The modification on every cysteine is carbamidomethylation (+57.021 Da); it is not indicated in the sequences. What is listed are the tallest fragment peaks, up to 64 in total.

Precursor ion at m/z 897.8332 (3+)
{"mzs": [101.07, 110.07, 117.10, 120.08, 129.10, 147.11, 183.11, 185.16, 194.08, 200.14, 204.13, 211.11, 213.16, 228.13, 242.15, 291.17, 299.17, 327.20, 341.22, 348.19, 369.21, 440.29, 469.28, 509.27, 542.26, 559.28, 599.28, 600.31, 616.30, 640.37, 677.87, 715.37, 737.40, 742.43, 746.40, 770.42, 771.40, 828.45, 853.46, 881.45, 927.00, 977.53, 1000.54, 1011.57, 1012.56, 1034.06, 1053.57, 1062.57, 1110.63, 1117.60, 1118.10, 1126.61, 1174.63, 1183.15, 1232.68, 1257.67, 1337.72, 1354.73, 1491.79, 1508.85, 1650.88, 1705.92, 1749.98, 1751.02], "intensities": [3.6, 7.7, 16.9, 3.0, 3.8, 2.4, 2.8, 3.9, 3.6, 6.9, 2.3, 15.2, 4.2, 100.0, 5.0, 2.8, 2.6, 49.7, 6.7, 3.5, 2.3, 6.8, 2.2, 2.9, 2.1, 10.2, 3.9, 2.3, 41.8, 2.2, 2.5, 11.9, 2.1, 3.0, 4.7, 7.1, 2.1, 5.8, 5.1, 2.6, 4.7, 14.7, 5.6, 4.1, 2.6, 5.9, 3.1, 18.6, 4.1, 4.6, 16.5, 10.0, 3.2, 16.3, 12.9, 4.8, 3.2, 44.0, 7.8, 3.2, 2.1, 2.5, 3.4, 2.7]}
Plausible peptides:
  VQVLQGLTFTLHPGTVTALVGPNGSGK, 99%
PTMs: none
Molecular formula: C121H199N33O36
Theoretical neutral mass: 2690.4755 Da
Precursor mass error: +0.8 ppm
Explained intensity: 88%
Residues whose order the peaks leave open: V1-Q2, T10-L11, G14-V16, T17-A18, P22-N23
Annotated peaks:
immonium Q	101.07
immonium H	110.07
immonium F	120.08
y1-H2O	129.10
y1	147.11
internal VL-CO	185.16
a2	200.14
y2	204.13
b2-NH3	211.11
internal VL	213.16
b2	228.13
internal LQ	242.15
y3	291.17
internal LQG	299.17
b3	327.20
internal QVL	341.22
y4	348.19
b4	440.29
internal QVLQ	469.28
y6-NH3	542.26
y6	559.28
y7-NH3	599.28
y7	616.30
y15 2+	677.87
y8	715.37
b14-H2O 2+	737.40
y16 2+	746.40
y9	828.45
y18 2+	853.46
y19 2+	927.00
y20 2+	977.53
y11	1000.54
y21 2+	1034.06
y22-H2O 2+	1053.57
y22 2+	1062.57
y23-H2O 2+	1117.60
y23-NH3 2+	1118.10
y23 2+	1126.61
y24-NH3 2+	1174.63
y24 2+	1183.15
y25 2+	1232.68
y14	1257.67
y15-NH3	1337.72
y15	1354.73
y16	1491.79
y18	1705.92

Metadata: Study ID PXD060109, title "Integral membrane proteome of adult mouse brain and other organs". The sample is from Mus musculus. Experimental condition: genotype: wild type; material: intestine; extract: integral membrane fraction (carbonate-extracted); time: adult. Protein digestion was performed with trypsin.